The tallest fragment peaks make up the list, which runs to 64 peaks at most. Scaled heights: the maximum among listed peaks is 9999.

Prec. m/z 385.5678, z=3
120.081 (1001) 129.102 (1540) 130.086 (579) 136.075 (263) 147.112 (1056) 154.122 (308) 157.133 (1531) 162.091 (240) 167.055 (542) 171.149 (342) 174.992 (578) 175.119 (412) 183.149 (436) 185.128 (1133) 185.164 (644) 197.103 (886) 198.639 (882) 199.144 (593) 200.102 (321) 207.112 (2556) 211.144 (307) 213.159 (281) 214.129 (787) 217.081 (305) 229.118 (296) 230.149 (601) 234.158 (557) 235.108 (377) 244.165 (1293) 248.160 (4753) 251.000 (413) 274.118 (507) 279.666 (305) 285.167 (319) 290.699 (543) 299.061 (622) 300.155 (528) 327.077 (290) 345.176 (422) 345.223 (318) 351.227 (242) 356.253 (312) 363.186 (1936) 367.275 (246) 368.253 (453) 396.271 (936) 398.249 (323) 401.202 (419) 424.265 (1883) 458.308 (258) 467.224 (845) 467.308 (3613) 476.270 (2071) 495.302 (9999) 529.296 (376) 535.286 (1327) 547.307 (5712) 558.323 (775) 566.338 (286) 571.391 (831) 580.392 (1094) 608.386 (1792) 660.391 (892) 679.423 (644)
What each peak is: 147.112 (y1) | 248.160 (y2) | 363.186 (y3) | 476.270 (y4) | 547.307 (y5) | 660.391 (y6) | 214.129 (b2) | 424.265 (b4) | 495.302 (b5) | 608.386 (b6) | 679.423 (b7) | 129.102 (y1-H2O) | 130.086 (y1-NH3) | 230.149 (y2-H2O) | 345.176 (y3-H2O) | 529.296 (y5-H2O) | 197.103 (b2-NH3) | 396.271 (a4) | 467.308 (a5) | 580.392 (a6) | 157.133 (internal-LA-CO) | 183.149 (internal-PL-CO) | 185.128 (internal-LA) | 211.144 (internal-PL) | 217.081 (internal-DT) | 229.118 (internal-LD) | 300.155 (internal-ALD) | 401.202 (internal-ALDT)
Putative peptide: GRPLAIALDTK (prob. 0.99)
Error: -0.3 ppm
Explained intensity: 70%
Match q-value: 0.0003
Protein match: Pyruvate kinase (CDC19, P46614)
Organism: Candida albicans

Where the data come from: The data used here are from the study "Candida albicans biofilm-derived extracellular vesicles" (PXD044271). Species sampled: Candida albicans. Experimental condition: strain: SC5314; material: biofilm-derived extracellular vesicles; medium: RPMI 1640 with HEPES; time: 48 h biofilm growth. Protease used: trypsin. These spectra were measured on Q Exactive HF.